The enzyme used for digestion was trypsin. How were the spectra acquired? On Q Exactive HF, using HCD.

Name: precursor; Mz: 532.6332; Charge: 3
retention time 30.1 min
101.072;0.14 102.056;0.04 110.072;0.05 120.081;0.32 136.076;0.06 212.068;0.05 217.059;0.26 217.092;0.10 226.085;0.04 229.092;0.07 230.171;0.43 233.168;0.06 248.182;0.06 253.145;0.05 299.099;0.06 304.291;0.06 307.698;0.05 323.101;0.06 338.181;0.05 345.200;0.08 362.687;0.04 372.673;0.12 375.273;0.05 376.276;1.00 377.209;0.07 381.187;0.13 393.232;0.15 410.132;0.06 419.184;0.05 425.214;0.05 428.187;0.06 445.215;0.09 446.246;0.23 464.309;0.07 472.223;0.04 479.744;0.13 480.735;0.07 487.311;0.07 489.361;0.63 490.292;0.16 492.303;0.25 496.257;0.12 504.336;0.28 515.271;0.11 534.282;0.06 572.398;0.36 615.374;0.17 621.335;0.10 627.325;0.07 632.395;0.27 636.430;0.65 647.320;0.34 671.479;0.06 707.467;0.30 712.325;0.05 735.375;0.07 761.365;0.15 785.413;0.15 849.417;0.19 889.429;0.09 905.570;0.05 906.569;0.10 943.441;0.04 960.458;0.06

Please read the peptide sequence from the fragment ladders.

Precursor at m/z 532.6332 and 3+, hence neutral mass 1594.878 Da.

The y-ion series, read from the C-terminus, with a start of 19.018 (water plus a proton):
y1 376.276: +357.258 = K(+229.16)
y2 489.361: +113.085 = L/I
y3 636.430: +147.069 = F
y4 707.467: +71.037 = A
Difference between MH+ and the last y ion: 888.42 = residues left unassigned

b series, N-terminal end first, starting from the mass of a proton (1.007):
b1 345.200: +344.193 = D with the terminal +229.16
b2 446.246: +101.046 = T
b4 647.320: +201.074 = a gap, perhaps N + S
b5 761.365: +114.045 = N
b6 889.429: +128.064 = Q
b7 960.458: +71.029 = A
Remainder from the last b ion to MH+ minus water: 617.42 = residues left unassigned

The steps fix [+229.1629]-DT[gap 201.074]NQAFLK[+229.1629], where a mass stands for residues that they leave open. I and L are not distinguished.

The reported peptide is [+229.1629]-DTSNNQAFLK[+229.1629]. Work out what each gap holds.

201.074 Da is SN, whose residues add up to 201.075.
The whole peptide comes to 1594.872 Da, against 1594.878 measured.

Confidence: secure
Peak identities:
  376.276 y1
  636.430 y3
  489.361 y2
  230.171 whole tag
  647.320 b4
  120.081 F immonium
  707.467 y4
  446.246 b2
  761.365 b5
  101.072 Q immonium
  515.271 b3-18
  889.429 b6
  345.200 b1
  229.092 int(NN)
  428.187 int(NNQA)
  960.458 b7
  943.441 b7-17